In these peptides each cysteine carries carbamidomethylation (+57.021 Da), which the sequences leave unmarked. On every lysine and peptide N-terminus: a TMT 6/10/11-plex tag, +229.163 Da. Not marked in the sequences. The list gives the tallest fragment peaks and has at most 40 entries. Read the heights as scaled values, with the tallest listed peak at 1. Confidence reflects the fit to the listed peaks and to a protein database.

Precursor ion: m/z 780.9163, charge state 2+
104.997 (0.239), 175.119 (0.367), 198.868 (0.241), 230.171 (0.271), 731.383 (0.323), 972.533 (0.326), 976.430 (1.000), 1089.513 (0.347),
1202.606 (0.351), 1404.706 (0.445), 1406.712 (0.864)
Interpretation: ETEEEELILAR
How sure: 99%
Modifications: only the fixed ones; Chemical formula: C64[13C]4H114N15[15N]O25; Error: -4.2 ppm; Bond coverage: 5 of 10; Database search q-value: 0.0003
Peak assignments:
- y1, 175.119
- y8, 972.533
- b6, 976.430
- b7, 1089.513
- b8, 1202.606
- intact tag, 230.171

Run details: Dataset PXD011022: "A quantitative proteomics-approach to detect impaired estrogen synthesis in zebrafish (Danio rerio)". Material from Danio rerio was analysed. Conditions of this sample: material: liver; time: 21 days exposure. Protease used: trypsin. For these measurements the instrument was Q Exactive.